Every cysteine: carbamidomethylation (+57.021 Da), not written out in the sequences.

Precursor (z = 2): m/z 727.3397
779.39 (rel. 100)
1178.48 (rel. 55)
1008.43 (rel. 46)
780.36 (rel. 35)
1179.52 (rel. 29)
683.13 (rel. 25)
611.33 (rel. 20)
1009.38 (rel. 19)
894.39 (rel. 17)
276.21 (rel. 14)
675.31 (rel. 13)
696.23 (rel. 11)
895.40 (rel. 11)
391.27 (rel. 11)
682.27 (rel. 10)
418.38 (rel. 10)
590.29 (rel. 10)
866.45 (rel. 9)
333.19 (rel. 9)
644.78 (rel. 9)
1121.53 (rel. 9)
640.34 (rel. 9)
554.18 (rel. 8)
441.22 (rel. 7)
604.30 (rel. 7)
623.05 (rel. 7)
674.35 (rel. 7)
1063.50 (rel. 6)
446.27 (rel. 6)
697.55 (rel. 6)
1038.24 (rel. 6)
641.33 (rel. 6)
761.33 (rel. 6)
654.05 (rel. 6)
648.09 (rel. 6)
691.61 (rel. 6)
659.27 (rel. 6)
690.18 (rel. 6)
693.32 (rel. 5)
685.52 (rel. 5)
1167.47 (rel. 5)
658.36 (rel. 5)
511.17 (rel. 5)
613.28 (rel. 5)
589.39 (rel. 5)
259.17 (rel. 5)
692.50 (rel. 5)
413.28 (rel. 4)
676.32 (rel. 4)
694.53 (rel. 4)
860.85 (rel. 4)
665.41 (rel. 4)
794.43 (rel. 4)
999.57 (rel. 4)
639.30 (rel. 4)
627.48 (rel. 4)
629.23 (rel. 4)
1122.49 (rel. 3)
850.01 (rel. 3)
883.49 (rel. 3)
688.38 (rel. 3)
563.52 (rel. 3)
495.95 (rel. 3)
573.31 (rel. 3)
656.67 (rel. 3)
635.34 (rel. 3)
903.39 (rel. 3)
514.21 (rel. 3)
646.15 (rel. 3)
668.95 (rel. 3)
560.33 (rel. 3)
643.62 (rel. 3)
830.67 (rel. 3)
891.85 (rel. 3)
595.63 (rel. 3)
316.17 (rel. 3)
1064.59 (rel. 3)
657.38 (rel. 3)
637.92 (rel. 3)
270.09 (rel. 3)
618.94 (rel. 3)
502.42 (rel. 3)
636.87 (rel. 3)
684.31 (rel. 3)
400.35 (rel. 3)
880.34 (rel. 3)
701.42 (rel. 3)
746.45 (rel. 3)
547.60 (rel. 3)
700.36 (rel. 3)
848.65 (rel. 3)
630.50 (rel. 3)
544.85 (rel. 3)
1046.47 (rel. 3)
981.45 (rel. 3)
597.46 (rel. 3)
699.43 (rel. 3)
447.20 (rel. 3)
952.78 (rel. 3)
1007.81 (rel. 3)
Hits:
  FQGINDPAGYSER | secure
Mods: none
Formula: C63H92N18O22
Calculated mass: 1452.6634 Da
Precursor mass error: +1.0 ppm
Intensity explained: 60%
Cleavages seen: 9 of 12
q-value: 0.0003
Measured neutral mass: 1452.665 Da
Ions assigned:
- 259.17: b2-17
- 276.21: b2
- 316.17: b3-17
- 333.19: b3
- 391.27: y3
- 418.38: a4
- 446.27: b4
- 447.20: b4 M+1
- 554.18: y4
- 560.33: b5
- 611.33: y5
- 644.78: y12-18^2
- 657.38: b6-18
- 658.36: b6-17
- 675.31: b6
- 676.32: b6 M+1
- 682.27: y6
- 761.33: y7-18
- 779.39: y7
- 780.36: y7 M+1
- 883.49: b9-17
- 894.39: y8
- 895.40: y8 M+1
- 1008.43: y9
- 1009.38: y9 M+1
- 1046.47: b10-17
- 1063.50: b10
- 1064.59: b10 M+1
- 1121.53: y10
- 1178.48: y11
- 1179.52: y11 M+1

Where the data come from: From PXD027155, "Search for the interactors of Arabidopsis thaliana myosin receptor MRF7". The sample was sourced from Arabidopsis thaliana. Sample details: strain: Col-0; material: whole seedlings; genotype: overexpression of GFP-ΔMRF7 (lacking DUF593); treatment: GFP-Trap pull-down; time: 2 weeks; medium: half-strength MS agar; extract: GFP-Trap co-immunoprecipitate, in-gel trypsin digest. Digestion: trypsin. Mass spectrometer: LTQ Orbitrap Velos. Fragmentation method: CID. Low-resolution MS/MS; allow 0.5 m/z on fragment masses.